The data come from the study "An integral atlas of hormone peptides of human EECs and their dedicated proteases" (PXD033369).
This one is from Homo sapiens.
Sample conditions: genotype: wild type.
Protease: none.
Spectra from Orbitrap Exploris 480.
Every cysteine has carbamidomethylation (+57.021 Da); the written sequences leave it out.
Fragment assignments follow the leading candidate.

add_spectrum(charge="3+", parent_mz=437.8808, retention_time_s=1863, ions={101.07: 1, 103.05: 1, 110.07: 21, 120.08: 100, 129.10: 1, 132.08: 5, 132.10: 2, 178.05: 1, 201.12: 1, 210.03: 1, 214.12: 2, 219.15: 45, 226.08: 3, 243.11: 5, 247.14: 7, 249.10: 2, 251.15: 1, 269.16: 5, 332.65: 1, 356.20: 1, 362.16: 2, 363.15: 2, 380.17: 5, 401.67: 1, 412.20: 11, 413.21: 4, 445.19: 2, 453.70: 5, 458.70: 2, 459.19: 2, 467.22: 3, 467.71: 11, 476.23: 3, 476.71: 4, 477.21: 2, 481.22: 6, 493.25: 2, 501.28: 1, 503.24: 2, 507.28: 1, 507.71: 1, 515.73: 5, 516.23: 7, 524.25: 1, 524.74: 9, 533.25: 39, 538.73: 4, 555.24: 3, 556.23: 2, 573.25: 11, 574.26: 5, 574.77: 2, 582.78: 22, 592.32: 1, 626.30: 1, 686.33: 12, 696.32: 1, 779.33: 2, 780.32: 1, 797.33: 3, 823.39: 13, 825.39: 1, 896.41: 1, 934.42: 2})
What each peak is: 101.07 (imm. Q), 110.07 (imm. H), 120.08 (imm. F), 132.10 (y1), 214.12 (internal-VN), 219.15 (a2), 243.11 (internal-NQ), 247.14 (b2), 251.15 (y2-H2O), 269.16 (y2), 356.20 (y3), 380.17 (internal-NQH), 412.20 (y7++), 413.21 (y4), 467.22 (y8-H2O++), 476.23 (y8++), 493.25 (internal-NQHL), 524.25 (y9-H2O++), 524.74 (y9-NH3++), 533.25 (y9++), 555.24 (y5-H2O), 573.25 (y5), 582.78 (y10++), 626.30 (b5), 686.33 (y6), 823.39 (y7), 934.42 (y8-NH3)
Putative peptide: FVNQHLCGSHL
Assignment confidence: very strong, 99%
Monoisotopic mass: 1310.6190 Da | Precursor mass error: +1.2 ppm | Backbone bonds with an ion: 10 of 10 | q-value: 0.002 | Observed mass: 1310.621 Da | Order not fixed by the main ion series: none